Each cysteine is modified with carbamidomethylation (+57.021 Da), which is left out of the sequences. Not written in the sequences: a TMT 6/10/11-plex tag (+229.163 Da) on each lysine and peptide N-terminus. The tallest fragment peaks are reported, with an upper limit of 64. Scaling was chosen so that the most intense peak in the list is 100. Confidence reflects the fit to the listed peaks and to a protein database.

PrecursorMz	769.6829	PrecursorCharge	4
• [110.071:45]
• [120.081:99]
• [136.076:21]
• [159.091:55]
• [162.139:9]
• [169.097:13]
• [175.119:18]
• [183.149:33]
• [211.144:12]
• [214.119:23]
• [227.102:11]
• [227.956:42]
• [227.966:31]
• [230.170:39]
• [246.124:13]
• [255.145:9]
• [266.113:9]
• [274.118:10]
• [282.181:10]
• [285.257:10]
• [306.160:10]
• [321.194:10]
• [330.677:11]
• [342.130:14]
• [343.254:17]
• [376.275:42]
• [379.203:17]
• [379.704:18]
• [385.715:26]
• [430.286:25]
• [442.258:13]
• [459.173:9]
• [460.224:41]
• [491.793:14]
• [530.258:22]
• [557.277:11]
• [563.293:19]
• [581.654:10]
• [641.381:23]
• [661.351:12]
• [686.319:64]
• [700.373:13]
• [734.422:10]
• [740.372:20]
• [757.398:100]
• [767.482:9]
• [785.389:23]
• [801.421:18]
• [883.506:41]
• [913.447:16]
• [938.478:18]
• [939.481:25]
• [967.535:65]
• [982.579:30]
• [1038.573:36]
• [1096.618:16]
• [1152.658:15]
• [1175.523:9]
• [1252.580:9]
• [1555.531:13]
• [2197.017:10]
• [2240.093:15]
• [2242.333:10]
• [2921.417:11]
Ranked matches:
1. LSPNELVNVSISTNNLLAPLPPPYQR	fairly high, 90%
Calculated mass: 3074.6967 Da
Mass error: +1.9 ppm
Bonds covered: 12 of 25
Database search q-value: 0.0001
Protein match: Lethal (3) 72Dn, isoform B (l(3)72Dn, M9PFG1)
Position in protein: 668-693
Species: Drosophila melanogaster
Stretches of unproven order: P3-N4, E5-L6, V9-L17, P19-L20, P23-Q25
Fragment matches:
- imm. Y, 136.076
- y1, 175.119
- intact tag, 230.170
- internal LAP, 282.181
- y5++, 330.677
- b1, 343.254
- y6++, 379.203
- b2, 430.286
- y4, 563.293
- b4, 641.381
- y6-NH3, 740.372
- y6, 757.398
- b6, 883.506
- y8, 967.535
- b7, 982.579
- y9, 1038.573
- b8, 1096.618

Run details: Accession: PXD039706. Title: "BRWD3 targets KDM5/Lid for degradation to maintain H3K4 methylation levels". Sample: Drosophila melanogaster. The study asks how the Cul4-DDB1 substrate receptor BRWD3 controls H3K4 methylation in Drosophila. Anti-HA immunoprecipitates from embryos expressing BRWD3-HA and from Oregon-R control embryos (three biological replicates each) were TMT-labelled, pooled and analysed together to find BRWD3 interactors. 18-24 h embryos lysed in NP40 buffer; anti-HA magnetic bead IP; methanol/chloroform precipitation, trypsin digestion, TMT10plex labelling, pooled; MudPIT (C18/SCX) nanoLC-MS/MS with data-dependent HCD on Orbitrap. Experimental condition: material: embryos; time: 18-24 h after egg laying; extract: anti-HA immunoprecipitation; mixed conditions: BRWD3-HA IP and Oregon-R control IP, 3 replicates each. The digesting enzyme was trypsin. For these measurements the instrument was Orbitrap Fusion and fragmentation was done by HCD.